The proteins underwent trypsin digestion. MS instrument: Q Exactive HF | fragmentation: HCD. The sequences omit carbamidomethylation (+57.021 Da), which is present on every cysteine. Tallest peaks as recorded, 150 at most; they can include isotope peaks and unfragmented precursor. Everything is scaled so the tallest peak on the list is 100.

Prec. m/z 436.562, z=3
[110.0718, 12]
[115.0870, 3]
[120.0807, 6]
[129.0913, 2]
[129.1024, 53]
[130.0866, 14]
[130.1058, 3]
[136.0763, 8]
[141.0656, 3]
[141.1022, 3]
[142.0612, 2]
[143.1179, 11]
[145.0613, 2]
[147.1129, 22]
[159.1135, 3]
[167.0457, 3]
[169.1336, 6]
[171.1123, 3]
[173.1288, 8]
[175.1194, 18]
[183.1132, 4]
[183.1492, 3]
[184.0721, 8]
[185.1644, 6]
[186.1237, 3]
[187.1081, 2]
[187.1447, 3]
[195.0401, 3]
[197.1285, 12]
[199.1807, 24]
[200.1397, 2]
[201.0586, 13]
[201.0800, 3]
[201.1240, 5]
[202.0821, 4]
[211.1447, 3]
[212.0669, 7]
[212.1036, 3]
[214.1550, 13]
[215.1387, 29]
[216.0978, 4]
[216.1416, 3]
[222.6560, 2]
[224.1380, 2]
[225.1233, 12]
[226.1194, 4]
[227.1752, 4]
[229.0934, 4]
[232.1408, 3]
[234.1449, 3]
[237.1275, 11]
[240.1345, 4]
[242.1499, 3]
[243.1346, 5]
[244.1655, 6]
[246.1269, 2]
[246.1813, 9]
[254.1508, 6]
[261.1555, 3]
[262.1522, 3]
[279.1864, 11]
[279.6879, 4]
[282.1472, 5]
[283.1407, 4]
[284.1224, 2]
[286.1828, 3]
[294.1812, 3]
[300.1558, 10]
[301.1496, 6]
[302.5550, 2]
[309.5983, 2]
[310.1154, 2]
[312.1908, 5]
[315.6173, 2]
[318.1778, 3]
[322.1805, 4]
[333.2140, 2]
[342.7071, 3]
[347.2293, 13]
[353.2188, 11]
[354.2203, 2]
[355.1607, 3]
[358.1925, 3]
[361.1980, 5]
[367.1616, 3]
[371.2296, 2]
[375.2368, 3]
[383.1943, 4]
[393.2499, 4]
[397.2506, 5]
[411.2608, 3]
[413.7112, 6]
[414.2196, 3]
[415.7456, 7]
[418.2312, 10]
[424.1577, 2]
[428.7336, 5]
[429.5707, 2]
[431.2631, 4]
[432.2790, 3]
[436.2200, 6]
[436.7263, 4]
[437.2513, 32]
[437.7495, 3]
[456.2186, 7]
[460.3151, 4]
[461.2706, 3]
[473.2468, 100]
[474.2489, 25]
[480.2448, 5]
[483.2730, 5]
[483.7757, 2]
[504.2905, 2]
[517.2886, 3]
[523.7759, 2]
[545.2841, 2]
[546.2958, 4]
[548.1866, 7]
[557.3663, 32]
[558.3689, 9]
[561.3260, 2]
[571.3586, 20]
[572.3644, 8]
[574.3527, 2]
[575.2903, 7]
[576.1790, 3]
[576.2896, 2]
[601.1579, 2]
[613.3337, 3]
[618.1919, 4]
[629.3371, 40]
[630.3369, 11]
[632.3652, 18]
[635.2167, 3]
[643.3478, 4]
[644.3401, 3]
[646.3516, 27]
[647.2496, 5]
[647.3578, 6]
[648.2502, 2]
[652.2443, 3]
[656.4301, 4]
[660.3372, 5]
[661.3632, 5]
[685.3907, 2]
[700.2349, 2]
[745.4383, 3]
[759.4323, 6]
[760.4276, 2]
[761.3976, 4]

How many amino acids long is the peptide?
The peptide has 12 residues.

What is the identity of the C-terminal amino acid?
K, that is, lysine.

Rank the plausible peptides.
NNNGDHVPLTVK [99%]

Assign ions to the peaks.
110.0718 immonium H
129.1024 y_1-H2O
130.0866 y_1-NH3
130.1058 y_1-H2O isotope
147.1129 y_1
212.0669 b_2-NH3
229.0934 b_2
246.1813 y_2
279.1864 y_5++
279.6879 y_5++ isotope
347.2293 y_3
397.2506 y_7++
460.3151 y_4
483.2730 y_9++
483.7757 y_9++ isotope
557.3663 y_5
558.3689 y_5 isotope
635.2167 b_6-NH3
652.2443 b_6
656.4301 y_6

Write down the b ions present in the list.
b2 and b6.

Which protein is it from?
10 kDa heat shock protein, mitochondrial (GEV33_006505, A0A8J6HKD6), residues 54 to 65.

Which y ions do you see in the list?
y1, y2, y3, y4, y5, y6, y7 and y9.

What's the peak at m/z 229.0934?
The peak at m/z 229.0934 is b_2: the first 2 residues (NN), charge 1+.